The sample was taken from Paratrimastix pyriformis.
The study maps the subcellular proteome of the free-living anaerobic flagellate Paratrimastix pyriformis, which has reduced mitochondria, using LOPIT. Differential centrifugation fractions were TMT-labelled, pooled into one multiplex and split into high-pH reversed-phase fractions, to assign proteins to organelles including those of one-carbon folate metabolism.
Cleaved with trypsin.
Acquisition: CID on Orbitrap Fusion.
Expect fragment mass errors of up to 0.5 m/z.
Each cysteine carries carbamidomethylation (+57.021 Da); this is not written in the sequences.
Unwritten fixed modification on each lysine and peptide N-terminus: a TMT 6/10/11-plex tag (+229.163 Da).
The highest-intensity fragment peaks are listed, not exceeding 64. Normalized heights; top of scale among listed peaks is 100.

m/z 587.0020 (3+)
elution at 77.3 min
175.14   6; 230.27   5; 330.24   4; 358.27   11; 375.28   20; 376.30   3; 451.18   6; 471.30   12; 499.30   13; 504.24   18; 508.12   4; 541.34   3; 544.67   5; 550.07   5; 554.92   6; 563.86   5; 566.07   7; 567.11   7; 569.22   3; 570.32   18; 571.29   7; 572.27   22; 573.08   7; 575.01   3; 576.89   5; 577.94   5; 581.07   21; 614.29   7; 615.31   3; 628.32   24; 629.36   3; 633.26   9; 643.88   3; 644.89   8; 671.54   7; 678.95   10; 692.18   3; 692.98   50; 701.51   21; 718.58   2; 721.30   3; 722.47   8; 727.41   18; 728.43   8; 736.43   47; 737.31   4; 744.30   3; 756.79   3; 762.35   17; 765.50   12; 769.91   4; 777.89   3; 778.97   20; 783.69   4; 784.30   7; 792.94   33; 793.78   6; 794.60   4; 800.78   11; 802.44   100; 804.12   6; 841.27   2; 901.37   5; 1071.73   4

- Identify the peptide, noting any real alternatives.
  QLVTGLREEESLR 0.99

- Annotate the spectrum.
  175.14 -> y1 | 330.24 -> a1 | 358.27 -> b1 | 375.28 -> y3 | 376.30 -> y3+i | 471.30 -> b2 | 499.30 -> b7(2+) | 504.24 -> y4 | 563.86 -> b8(2+) | 570.32 -> b3 | 571.29 -> b3+i | 581.07 -> prec-H2O(3+) | 628.32 -> b9(2+) | 633.26 -> y5 | 644.89 -> y11(2+) | 671.54 -> b4 | 692.98 -> b10(2+) | 701.51 -> y12(2+) | 727.41 -> b11-H2O(2+) | 736.43 -> b11(2+) | 744.30 -> y6-H2O | 762.35 -> y6 | 792.94 -> b12(2+)

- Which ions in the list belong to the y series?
  y1, y3, y4, y5, y6, y11 and y12.

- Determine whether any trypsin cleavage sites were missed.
  1 altogether: after R7.